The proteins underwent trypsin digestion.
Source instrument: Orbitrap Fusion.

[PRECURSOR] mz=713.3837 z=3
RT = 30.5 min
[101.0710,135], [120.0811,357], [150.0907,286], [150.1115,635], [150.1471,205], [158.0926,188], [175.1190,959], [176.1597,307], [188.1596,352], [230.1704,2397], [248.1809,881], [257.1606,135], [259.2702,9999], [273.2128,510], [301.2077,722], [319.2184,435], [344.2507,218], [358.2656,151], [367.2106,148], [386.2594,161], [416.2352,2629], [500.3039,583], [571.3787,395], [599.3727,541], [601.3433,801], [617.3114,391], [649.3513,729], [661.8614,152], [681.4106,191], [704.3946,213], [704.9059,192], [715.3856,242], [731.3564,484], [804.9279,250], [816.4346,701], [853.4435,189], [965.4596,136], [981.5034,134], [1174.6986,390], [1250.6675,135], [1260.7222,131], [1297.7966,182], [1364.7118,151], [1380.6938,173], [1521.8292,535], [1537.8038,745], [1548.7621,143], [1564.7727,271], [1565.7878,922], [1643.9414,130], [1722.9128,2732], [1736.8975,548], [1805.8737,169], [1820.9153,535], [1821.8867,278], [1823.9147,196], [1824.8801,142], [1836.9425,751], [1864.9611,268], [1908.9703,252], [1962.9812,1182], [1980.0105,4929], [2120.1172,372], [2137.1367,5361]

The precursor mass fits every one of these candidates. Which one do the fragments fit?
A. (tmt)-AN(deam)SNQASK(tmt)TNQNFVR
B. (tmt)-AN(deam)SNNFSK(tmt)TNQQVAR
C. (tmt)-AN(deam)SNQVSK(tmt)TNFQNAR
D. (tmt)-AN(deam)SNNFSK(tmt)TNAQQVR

(tmt)-AN(deam)SNNFSK(tmt)TNAQQVR, option D.

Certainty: high
Explained peaks: Imm-Q at 101.0710 | Imm-F at 120.0811 | y1-17 at 158.0926 | y1 at 175.1190 | whole tag at 230.1704 | y2-17 at 257.1606 | a1 at 273.2128 | b1 at 301.2077 | b2 at 416.2352 | y5 at 601.3433 | b4 at 617.3114 | b8^2+ at 661.8614 | y10^2+ at 704.3946 | y6 at 715.3856 | b5 at 731.3564 | b11^2+ at 804.9279 | y7 at 816.4346 | y13-17^2+ at 853.4435 | b7 at 965.4596 | y9 at 1260.7222 | y11 at 1521.8292 | b10 at 1537.8038 | y13 at 1722.9128 | b12 at 1736.8975 | y14-17 at 1820.9153 | b13 at 1864.9611